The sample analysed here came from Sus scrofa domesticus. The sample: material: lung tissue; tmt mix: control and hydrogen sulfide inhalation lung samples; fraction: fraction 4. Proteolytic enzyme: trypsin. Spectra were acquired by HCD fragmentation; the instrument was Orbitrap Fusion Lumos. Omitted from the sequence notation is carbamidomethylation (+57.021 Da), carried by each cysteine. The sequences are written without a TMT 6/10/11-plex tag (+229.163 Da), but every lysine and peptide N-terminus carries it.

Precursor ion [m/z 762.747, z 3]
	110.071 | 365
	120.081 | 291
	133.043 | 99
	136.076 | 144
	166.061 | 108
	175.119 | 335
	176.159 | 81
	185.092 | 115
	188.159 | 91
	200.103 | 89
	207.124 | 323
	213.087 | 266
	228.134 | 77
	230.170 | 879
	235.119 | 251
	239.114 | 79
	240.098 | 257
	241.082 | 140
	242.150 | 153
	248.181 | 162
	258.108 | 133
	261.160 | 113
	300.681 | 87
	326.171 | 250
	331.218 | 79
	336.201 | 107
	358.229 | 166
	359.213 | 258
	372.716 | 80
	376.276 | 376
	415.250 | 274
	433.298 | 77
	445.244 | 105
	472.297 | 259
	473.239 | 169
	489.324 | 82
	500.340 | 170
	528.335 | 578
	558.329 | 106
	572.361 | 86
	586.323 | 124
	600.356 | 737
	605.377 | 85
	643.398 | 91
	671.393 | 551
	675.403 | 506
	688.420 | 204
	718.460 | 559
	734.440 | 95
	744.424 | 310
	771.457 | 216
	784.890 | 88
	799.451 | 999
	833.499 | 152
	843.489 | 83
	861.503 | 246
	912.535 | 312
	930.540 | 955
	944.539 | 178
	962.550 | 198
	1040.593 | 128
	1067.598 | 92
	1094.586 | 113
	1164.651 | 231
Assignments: 110.071 Imm-H, 120.081 Imm-F, 133.043 Imm-C(cam), 175.119 y1, 185.092 int PD-CO, 207.124 int PH-CO, 213.087 int PD, 230.170 intact tag, 235.119 int PH, 261.160 int IF, 326.171 int PDI, 358.229 b1, 415.250 b2, 473.239 int PDIF, 500.340 a3, 528.335 b3, 586.323 int PDIFL, 605.377 y5, 675.403 b4, 718.460 y6, 744.424 b5-H2O, 784.890 b12 2+, 843.489 b6-H2O, 861.503 b6, 912.535 y8-H2O, 930.540 y8, 944.539 b7-H2O, 962.550 b7, 1067.598 y9, 1164.651 y10
ID: QGIFSVTCPHPDIFLVAR (0.99)
Chemical formula: C102[13C]4H165N26[15N]O27S | Calculated mass: 2285.2193 Da | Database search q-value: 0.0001 | Measured neutral mass: 2285.219 Da